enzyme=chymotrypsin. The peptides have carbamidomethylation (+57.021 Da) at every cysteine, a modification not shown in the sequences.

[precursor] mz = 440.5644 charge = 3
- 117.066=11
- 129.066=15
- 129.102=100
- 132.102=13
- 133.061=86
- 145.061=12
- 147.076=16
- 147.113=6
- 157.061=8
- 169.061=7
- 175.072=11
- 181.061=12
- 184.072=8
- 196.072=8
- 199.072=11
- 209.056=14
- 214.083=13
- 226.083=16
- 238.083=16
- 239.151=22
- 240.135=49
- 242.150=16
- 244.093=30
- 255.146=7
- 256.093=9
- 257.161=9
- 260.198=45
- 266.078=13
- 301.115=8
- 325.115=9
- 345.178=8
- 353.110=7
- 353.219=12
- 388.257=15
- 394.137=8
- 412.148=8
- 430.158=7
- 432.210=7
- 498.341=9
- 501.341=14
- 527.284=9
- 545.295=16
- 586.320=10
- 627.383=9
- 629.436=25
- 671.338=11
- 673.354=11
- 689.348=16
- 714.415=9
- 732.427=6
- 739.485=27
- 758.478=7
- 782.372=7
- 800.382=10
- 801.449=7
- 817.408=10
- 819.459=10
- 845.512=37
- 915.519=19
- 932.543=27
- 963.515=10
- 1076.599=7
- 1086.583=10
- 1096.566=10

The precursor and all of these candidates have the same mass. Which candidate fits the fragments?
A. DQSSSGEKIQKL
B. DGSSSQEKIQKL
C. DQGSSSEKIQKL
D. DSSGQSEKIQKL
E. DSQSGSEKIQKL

Option: C; peptide: DQGSSSEKIQKL.

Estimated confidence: 0.99
Labelled peaks:
- 132.102: y1
- 260.198: y2
- 388.257: y3
- 501.341: y4
- 629.436: y5
- 758.478: y6
- 845.512: y7
- 932.543: y8
- 1076.599: y10
- 244.093: b2
- 301.115: b3
- 915.519: y8-NH3
- 226.083: b2-H2O
- 345.178: internal-SEK
- 432.210: internal-SSEK
- 498.341: internal-KIQK